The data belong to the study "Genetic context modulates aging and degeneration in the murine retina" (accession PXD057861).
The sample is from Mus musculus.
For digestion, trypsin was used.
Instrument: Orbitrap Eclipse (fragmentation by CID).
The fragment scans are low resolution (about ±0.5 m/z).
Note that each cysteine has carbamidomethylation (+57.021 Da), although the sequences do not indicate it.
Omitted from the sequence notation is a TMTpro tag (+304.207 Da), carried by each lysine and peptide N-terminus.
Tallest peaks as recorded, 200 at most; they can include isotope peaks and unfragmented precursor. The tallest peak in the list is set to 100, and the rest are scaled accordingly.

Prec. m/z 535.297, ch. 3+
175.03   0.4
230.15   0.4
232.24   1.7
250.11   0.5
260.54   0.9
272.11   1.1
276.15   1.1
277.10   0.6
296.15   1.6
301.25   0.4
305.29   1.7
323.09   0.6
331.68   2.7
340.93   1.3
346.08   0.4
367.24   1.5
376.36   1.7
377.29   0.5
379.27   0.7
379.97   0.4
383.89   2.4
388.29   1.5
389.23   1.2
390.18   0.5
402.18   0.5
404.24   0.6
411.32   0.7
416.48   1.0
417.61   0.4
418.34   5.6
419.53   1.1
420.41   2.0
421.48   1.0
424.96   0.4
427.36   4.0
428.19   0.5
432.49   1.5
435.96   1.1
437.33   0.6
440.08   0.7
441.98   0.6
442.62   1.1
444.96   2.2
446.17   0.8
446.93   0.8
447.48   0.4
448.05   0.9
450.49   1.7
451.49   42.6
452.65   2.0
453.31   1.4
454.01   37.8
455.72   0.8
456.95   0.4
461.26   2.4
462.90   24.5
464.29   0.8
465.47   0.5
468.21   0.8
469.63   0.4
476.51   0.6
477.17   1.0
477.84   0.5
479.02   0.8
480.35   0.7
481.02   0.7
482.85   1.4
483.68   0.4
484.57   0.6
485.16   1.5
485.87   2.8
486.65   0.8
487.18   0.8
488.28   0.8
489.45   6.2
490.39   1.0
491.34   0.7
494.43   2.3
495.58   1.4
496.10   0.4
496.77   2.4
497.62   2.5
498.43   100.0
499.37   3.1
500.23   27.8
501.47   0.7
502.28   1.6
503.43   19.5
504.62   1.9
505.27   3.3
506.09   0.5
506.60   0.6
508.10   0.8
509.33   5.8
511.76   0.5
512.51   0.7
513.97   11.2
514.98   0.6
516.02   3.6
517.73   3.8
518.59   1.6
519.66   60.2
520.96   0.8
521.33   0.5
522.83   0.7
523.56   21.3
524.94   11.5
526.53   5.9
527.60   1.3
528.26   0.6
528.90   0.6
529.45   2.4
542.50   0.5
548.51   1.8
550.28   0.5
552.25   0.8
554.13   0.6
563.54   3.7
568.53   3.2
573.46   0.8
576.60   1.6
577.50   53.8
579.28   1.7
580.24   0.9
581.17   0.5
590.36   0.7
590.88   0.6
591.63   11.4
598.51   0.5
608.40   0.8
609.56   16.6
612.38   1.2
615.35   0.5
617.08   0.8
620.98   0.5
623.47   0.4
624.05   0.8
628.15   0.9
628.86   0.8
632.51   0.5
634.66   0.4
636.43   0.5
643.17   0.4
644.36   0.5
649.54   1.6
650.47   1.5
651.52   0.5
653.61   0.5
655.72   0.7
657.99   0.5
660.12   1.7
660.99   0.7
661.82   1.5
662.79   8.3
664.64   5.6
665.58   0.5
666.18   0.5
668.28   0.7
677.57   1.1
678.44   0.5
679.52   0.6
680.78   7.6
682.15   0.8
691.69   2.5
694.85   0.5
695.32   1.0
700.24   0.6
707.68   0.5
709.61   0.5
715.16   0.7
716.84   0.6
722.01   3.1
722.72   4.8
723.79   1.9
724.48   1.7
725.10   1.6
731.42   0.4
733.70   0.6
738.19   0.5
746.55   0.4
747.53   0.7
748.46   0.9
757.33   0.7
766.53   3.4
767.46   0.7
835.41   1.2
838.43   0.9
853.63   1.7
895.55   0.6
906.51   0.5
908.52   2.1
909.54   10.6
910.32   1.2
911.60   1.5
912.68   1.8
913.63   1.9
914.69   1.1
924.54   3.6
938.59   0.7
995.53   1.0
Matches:
1. SSSEASAAASK - 99%
PTMs: only the fixed ones; Chemical formula: C54[13C]14H116N14[15N]4O25; Share of listed intensity explained: 57%; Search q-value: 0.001; Protein match: IQ motif and SEC7 domain-containing protein 3 (Iqsec3, Q3TES0); Measured neutral mass: 1602.869 Da
Assignments:
m/z 498.43: b8^2
m/z 519.66: y8^2
m/z 577.50: b10^2
m/z 451.49: y1
m/z 454.01: b7-H2O^2
m/z 462.90: b7^2
m/z 609.56: y3
m/z 524.94: b9-H2O^2
m/z 591.63: y3-H2O
m/z 909.54: y7
m/z 489.45: b8-H2O^2
m/z 427.36: b6^2
m/z 563.54: y9^2
m/z 924.54: b7
m/z 766.53: b5
m/z 568.53: b10-H2O^2
m/z 383.89: b5^2
m/z 452.65: y1 iso1
m/z 767.46: b5 iso1